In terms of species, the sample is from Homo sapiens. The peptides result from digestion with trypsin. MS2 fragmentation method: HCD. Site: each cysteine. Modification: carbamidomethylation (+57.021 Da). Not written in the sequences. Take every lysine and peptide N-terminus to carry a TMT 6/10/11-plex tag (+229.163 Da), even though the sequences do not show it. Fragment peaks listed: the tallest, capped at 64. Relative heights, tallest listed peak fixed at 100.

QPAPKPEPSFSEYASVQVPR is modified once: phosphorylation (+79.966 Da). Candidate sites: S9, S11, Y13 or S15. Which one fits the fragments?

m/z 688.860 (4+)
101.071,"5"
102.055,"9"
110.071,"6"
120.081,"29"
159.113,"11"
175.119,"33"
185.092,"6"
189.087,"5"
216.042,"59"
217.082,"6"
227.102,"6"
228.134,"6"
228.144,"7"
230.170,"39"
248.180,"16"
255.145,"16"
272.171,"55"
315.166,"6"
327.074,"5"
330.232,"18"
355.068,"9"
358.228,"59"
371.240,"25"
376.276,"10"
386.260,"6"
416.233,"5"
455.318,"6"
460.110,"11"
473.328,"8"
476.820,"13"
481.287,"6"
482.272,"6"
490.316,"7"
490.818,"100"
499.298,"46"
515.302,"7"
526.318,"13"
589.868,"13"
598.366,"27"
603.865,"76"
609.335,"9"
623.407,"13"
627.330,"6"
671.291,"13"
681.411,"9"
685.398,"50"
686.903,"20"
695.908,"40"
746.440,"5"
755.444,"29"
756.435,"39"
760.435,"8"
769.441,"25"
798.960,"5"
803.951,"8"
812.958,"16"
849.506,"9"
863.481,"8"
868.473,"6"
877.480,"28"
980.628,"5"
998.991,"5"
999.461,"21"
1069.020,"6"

site: Y13 | peptide: QPAPKPEPSFSEY[+79.9663]ASVQVPR. It is Y13, and not S11, that fits b11++ at 812.958, b12++ at 877.480 and y8 at 999.461. Putting the modification on Y13 matches y6 at 685.398, y7 at 756.435 and b13++ at 998.991; putting it on S15 does not. b9++ at 695.908, b10++ at 769.441 and b12++ at 877.480: consistent with Y13, not with S9.

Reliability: 0.99
Labelled peaks: 101.071 = immonium Q; 102.055 = immonium E; 120.081 = immonium F; 175.119 = y1; 185.092 = int(PS); 189.087 = int(SE-CO); 216.042 = immonium Y(ph); 217.082 = int(SE); 227.102 = int(PE); 228.134 = int(VQ); 230.170 = cleaved tag; 255.145 = y2-NH3; 272.171 = y2; 315.166 = int(SVQ); 330.232 = a1; 358.228 = b1; 371.240 = y3; 455.318 = int(PK); 460.110 = int(SEY[+79.9663]); 481.287 = y4-H2O; 482.272 = y4-NH3; 490.818 = b5++; 499.298 = y4; 526.318 = b3; 598.366 = y5; 603.865 = b7++; 623.407 = int(PAPK); 681.411 = int(PKPE); 685.398 = y6; 686.903 = b9-H2O++; 695.908 = b9++; 756.435 = y7; 760.435 = b10-H2O++; 769.441 = b10++; 803.951 = b11-H2O++; 812.958 = b11++; 849.506 = int(PAPKPE); 868.473 = b12-H2O++; 877.480 = b12++; 980.628 = b5; 998.991 = b13++; 999.461 = y8; 1069.020 = b15-H2O++